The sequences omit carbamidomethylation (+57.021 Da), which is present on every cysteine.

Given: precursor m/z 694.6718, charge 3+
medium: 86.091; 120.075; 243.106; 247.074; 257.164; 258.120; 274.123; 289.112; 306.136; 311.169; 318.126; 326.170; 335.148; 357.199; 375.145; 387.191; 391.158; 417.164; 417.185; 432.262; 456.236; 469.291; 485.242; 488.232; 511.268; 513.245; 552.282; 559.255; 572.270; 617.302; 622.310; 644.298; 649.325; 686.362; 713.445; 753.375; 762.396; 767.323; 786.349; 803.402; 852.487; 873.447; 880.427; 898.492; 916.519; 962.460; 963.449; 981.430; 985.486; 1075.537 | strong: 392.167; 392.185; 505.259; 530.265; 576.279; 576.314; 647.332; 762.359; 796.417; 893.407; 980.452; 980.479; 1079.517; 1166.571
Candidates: {"SSNQLSWLSVSMDAALGCR": "99%"}
Modified residues: only the fixed ones | Calculated monoisotopic mass: 2080.9670 Da | Precursor mass error: +12.7 ppm | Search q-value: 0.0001 | From protein: E3 ubiquitin-protein ligase HUWE1 (HUWE1, Q7Z6Z7) | Organism: Homo sapiens | Stretches of unproven order: S1-N3, Q4-L5, S6-S9, V10-S11, C18-R19
Annotated peaks: 289.112 = b3, 318.126 = y2-NH3, 335.148 = y2, 375.145 = y3-NH3, 392.167 = y3, 488.232 = y4-NH3, 505.259 = y4, 530.265 = b5, 559.255 = y5-NH3, 647.332 = y6, 762.359 = y7, 786.349 = b7-NH3, 893.407 = y8, 985.486 = b9-H2O, 1079.517 = y10

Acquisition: The sample was sourced from Homo sapiens. Recorded for this sample: strain: 414C2 induced pluripotent stem cell line; material: cells. Digested with trypsin. Acquisition instrument: TripleTOF 5600.